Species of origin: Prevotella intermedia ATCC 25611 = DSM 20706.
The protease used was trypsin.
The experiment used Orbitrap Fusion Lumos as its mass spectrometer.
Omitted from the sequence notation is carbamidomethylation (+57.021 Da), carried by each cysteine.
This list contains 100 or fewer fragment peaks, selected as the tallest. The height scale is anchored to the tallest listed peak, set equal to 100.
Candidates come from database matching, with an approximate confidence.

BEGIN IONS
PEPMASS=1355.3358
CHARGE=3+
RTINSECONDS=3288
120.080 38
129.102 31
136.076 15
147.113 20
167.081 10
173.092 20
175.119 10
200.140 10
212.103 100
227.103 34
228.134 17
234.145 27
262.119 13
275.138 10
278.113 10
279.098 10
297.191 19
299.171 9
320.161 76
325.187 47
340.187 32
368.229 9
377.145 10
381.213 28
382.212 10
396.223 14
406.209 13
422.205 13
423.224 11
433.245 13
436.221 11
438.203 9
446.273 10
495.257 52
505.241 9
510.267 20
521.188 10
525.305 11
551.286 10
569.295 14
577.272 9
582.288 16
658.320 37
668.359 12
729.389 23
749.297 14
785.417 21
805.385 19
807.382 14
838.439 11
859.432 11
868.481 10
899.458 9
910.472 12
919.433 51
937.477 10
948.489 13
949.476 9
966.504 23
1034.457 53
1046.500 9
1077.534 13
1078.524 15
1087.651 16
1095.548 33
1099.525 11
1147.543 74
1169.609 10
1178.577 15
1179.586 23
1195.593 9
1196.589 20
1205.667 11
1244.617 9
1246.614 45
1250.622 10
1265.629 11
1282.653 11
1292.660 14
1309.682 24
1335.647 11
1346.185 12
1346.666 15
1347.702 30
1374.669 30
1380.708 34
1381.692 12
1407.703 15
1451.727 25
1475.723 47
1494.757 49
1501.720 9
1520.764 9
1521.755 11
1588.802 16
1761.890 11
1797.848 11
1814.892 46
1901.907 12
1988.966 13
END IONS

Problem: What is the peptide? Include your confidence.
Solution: {"TAFIYNKQETIANPNIAGESSPELTQVIDNFYNFSK": "99%"}

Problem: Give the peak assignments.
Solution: 147.11 [y1], 234.15 [y2], 381.21 [y3], 495.26 [y4], 658.32 [y5], 805.39 [y6], 919.43 [y7], 1034.46 [y8], 1147.54 [y9], 1246.61 [y10], 1374.67 [y11], 1475.72 [y12], 1588.80 [y13], 859.43 [y14^2+], 1814.89 [y15], 1988.97 [y17], 173.09 [b2], 320.16 [b3], 433.25 [b4], 838.44 [b7], 966.50 [b8], 1095.55 [b9], 1196.59 [b10], 1309.68 [b11], 1380.71 [b12], 1494.76 [b13], 129.10 [y1-H2O], 948.49 [b8-H2O], 949.48 [b8-NH3], 1077.53 [b9-H2O], 1078.52 [b9-NH3], 1178.58 [b10-H2O], 1292.66 [b11-NH3], 200.14 [int(NI-CO)], 212.10 [int(NP)], 227.10 [int(PE)], 228.13 [int(NI)], 262.12 [int(NF)], 278.11 [int(YN)], 299.17 [int(IAN)], 325.19 [int(PNI)], 340.19 [int(PEL)], 377.15 [int(DNF)], 396.22 [int(IANP)], 406.21 [int(YNK)], 569.30 [int(PELTQ)], 582.29 [int(PNIAGE)], 668.36 [int(PELTQV)], 120.08 [Imm-F], 136.08 [Imm-Y]

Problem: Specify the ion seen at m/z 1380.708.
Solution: m/z 1380.708 is due to b12, that is, the first 12 residues (TAFIYNKQETIA), charge 1+.

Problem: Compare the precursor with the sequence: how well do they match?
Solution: The computed m/z is 1355.3356; the error is therefore +0.1 ppm.

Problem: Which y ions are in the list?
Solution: y1, y2, y3, y4, y5, y6, y7, y8, y9, y10, y11, y12, y13, y14, y15 and y17.

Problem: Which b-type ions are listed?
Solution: b2, b3, b4, b7, b8, b9, b10, b11, b12 and b13.